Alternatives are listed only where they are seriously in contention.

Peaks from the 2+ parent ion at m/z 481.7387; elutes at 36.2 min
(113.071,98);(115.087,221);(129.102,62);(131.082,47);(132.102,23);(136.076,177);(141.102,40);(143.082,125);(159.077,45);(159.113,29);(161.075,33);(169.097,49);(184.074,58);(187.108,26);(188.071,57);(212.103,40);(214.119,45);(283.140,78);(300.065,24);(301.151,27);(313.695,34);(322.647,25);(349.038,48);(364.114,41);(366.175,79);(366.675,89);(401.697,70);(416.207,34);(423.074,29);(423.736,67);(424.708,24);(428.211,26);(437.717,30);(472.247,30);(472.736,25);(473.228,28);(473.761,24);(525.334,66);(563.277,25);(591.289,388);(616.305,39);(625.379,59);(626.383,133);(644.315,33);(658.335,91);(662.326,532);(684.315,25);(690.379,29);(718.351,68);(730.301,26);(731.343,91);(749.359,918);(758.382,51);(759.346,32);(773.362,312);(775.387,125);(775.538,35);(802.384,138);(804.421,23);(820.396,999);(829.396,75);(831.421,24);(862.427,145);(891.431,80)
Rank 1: AAASATREW
Confidence: 99%
Alternative assignments: none
Mods: none
Elemental formula: C41H63N13O14
Backbone bonds with an ion: 6 of 8
Protein: SWI/SNF complex subunit SMARCC2 (SMARCC2, Q8TAQ2)
Residues: 593-601
Observed mass: 961.463 Da
Order not fixed by the main ion series: T6-E8
Peak annotations: 591.29 = y4, 662.33 = y5, 749.36 = y6, 820.40 = y7, 891.43 = y8, 143.08 = b2, 214.12 = b3, 301.15 = b4, 758.38 = b8, 644.32 = y5-H2O, 731.34 = y6-H2O, 366.18 = y6-H2O++, 802.38 = y7-H2O, 401.70 = y7-H2O++, 283.14 = b4-H2O, 115.09 = a2, 472.74 = prec-H2O++, 131.08 = internal-AS-CO, 159.08 = internal-AS

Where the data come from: Sampled organism(s): Homo sapiens. Sample details: material: primary tumor tissue (colon); clinical group: colorectal adenocarcinoma; extract: HLA class I peptides (W6/32 immunoprecipitation). Protease digestion: not performed. Mass spectrometer used: Orbitrap Ascend.